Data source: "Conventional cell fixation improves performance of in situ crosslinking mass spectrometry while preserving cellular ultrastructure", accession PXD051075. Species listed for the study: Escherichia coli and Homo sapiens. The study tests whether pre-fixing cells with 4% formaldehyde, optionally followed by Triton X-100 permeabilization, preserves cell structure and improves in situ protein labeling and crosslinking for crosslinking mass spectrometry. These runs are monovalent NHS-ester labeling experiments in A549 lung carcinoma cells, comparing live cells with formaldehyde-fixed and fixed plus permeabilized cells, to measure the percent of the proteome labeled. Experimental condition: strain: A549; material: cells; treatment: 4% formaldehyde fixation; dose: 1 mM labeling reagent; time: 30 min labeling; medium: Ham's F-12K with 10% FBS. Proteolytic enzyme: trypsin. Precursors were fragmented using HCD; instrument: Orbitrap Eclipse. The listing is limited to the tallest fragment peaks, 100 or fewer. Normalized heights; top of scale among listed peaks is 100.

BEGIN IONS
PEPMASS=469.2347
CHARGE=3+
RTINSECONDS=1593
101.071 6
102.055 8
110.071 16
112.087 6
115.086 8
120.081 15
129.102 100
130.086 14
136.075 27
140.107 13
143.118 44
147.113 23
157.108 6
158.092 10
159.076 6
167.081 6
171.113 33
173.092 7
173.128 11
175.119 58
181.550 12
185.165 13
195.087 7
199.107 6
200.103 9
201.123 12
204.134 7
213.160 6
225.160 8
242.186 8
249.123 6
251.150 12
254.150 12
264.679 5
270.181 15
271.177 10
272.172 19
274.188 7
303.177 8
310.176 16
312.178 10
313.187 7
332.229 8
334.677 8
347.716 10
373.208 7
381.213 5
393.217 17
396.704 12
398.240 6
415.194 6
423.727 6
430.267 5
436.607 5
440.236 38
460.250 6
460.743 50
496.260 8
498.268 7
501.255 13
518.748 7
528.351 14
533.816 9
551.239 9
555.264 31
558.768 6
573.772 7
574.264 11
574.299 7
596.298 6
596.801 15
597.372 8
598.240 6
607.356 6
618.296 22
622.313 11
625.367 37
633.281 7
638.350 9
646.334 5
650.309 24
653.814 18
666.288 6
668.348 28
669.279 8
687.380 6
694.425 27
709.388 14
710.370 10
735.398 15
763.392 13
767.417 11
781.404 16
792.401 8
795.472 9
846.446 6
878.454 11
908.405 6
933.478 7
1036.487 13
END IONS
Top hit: VAAQCSHAAVSAYK
Certainty: 0.99
Next best: nothing close
Molecular formula: C60H96N18O19S | Error: +0.2 ppm
Assignments: 101.071 (immonium Q), 110.071 (immonium H), 129.102 (y1-18), 130.086 (y1-17), 136.075 (immonium Y), 143.118 (a2), 147.113 (y1), 171.113 (b2), 310.176 (y2), 381.213 (y3), 423.727 (y8^2+), 518.748 (y10^2+), 573.772 (y11-18^2+), 574.264 (y11-17^2+), 618.296 (y12^2+), 638.350 (y6), 653.814 (y13^2+), 709.388 (y7), 846.446 (y8), 933.478 (y9), 1036.487 (y10)